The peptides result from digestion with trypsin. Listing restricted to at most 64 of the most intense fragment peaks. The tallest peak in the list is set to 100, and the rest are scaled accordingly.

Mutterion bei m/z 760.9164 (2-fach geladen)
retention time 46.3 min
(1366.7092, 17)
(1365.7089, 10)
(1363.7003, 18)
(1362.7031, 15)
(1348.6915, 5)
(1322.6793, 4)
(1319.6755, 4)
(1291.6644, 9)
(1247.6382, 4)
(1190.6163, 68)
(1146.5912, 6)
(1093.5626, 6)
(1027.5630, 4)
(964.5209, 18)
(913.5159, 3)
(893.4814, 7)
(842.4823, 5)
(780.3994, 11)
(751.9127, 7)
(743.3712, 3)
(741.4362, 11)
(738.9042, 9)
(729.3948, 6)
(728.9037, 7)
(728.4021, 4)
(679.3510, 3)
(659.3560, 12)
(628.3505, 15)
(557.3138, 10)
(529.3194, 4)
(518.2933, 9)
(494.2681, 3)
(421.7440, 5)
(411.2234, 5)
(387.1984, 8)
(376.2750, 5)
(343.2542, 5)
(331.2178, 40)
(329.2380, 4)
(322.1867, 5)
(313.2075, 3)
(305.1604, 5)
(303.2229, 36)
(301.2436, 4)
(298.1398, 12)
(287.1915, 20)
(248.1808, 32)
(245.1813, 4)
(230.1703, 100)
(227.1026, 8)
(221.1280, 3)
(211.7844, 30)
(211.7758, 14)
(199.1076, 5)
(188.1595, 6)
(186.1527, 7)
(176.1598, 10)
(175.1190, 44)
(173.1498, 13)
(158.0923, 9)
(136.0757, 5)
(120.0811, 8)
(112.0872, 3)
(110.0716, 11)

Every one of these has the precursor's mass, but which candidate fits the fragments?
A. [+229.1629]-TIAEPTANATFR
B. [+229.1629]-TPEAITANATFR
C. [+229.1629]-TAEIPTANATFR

Answer: B
Ion types: b and y; matched: 11 for A, 16 for B and 11 for C.

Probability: 99%
Peak assignments: whole tag at 230.1703, y11 at 1190.6163, y1 at 175.1190, b1 at 331.2178, a1 at 303.2229, y9 at 964.5209, b4 at 628.3505, PEA internal at 298.1398, y7 at 780.3994, b5 at 741.4362, b3 at 557.3138, y1-NH3 at 158.0923, immonium F at 120.0811, PE internal at 227.1026, prec-H2O(2+) at 751.9127, y8 at 893.4814, y10 at 1093.5626, y2-NH3 at 305.1604, PEAI internal at 411.2234, b6 at 842.4823, PE-CO internal at 199.1076, y2 at 322.1867, b8 at 1027.5630, a3 at 529.3194, y6 at 679.3510, immonium R-NH3 at 112.0872, y4 at 494.2681, b7 at 913.5159